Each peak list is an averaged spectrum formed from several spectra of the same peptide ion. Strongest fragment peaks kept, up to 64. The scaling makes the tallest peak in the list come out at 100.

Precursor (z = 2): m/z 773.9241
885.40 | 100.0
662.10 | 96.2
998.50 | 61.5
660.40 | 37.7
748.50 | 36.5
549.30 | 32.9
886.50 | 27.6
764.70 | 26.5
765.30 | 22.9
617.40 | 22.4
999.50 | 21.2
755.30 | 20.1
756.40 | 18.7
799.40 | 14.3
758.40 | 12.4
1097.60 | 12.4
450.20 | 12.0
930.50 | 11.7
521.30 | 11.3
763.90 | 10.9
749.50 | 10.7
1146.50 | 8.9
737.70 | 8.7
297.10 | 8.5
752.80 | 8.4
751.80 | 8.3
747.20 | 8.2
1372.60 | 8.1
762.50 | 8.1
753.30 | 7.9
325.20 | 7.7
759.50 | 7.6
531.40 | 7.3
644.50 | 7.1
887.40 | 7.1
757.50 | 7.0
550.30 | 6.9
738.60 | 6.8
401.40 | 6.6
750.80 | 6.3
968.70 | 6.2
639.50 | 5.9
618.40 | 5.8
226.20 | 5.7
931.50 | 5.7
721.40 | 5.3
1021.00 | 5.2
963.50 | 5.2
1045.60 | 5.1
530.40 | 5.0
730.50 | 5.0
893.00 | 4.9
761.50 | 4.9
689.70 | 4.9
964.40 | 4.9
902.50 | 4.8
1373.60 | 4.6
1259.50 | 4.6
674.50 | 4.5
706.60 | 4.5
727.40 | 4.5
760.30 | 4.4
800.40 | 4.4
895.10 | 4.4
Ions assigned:
mz,ion
401.40,y3 +LLR
530.40,y4 +E
617.40,y5 +S
748.50,y6 +M
885.40,y7 +H
998.50,y8 +L
1097.60,y9 +V
662.10,y11(2+) +PQ
450.20,b4
549.30,b5 +V
799.40,b7 +LH
930.50,b8 +M
1146.50,b10 +SE
1259.50,b11 +L
1372.60,b12 +L
730.50,y6-H2O
531.40,b5-H2O
521.30,a5
902.50,a8
764.70,precursor-H2O(2+)
550.30,b5 13C
618.40,y5 13C
749.50,y6 13C
800.40,b7 13C
886.50,y7 13C
931.50,b8 13C
1373.60,b12 13C
Best candidate: Q(-17.03)LPQVLHMSELLR
ID confidence: 99%
Mods: cyclisation to pyroglutamate on Q1 | Residues whose order the peaks leave open: Q1-L2, P3-Q4

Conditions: The biological source of the sample is Rattus norvegicus. Dissociation method: CID. Expect fragment mass errors of up to 0.5 m/z.